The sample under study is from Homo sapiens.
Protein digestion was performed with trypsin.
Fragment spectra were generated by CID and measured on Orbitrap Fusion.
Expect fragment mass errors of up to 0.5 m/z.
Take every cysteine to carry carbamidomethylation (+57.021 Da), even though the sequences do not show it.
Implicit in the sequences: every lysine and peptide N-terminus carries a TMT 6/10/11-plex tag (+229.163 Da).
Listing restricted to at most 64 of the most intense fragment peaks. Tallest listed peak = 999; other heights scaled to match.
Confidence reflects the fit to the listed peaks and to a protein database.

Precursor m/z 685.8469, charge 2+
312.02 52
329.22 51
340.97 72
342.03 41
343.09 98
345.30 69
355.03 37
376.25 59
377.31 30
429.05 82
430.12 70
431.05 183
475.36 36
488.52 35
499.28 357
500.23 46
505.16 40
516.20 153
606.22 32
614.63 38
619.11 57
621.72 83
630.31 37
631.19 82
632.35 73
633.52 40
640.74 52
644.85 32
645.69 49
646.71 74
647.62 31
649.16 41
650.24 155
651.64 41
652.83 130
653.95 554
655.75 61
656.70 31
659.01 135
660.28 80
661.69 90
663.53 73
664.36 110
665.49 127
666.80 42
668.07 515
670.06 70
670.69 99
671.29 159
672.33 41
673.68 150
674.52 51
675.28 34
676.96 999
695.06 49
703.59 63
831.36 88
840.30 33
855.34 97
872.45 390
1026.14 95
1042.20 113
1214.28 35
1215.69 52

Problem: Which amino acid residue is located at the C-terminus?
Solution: Arginine, i.e. R.

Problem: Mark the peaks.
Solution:
329.22,y3
499.28,y5
855.34,y9
345.30,b1
516.20,b3
872.45,b7
1042.20,b9
312.02,y3-17
676.96,precursor-18^2
500.23,y5 iso1

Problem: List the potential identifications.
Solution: DGNPGSDGLPGR
Est. probability: 0.98

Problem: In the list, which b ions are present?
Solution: b1, b3, b7 and b9.

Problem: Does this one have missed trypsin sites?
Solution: Zero.

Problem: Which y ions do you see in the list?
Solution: y3, y5 and y9.

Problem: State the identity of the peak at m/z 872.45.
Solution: m/z 872.45 is b7: the first 7 residues (DGNPGSD), charge 1+.